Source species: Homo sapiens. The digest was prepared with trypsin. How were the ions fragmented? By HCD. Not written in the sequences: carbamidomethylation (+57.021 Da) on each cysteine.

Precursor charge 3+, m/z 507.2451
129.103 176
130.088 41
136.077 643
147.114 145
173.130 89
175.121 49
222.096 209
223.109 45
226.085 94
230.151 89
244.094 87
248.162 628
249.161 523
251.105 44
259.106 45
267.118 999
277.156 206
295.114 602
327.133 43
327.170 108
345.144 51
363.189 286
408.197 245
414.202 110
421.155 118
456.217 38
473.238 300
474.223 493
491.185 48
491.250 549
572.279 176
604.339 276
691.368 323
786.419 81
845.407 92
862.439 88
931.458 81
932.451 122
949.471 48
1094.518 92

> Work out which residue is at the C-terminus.
K, that is, lysine.

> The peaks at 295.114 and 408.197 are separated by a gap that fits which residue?
The gap comes to 113.083. The residue that fits is leucine or isoleucine (L/I), residue mass 113.084.

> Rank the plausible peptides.
MYIYSGNSLQDTK (near certain, 99%)

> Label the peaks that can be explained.
y_1-H2O 129.103, y_1-NH3 130.088, imm Y 136.077, y_1 147.114, internal-YS-CO 223.109, y_2-H2O 230.151, internal-QD 244.094, y_2 248.162, internal-YI-CO 249.161, internal-YS 251.105, internal-SGN 259.106, a_2 267.118, internal-YI 277.156, b_2 295.114, internal-QDT-H2O 327.133, internal-QDT 345.144, y_3 363.189, b_3 408.197, y_4-H2O 473.238, y_4-NH3 474.223, y_4 491.250, y_5 604.339, y_6 691.368, y_8-NH3 845.407, y_8 862.439, y_9-H2O 931.458, y_9-NH3 932.451, y_9 949.471, y_10-H2O 1094.518

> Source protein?
Phagosome assembly factor 1 (PHAF1, Q9BSU1), residues 171 to 183.

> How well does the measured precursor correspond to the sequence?
Computed m/z 507.2414, giving +7.2 ppm error.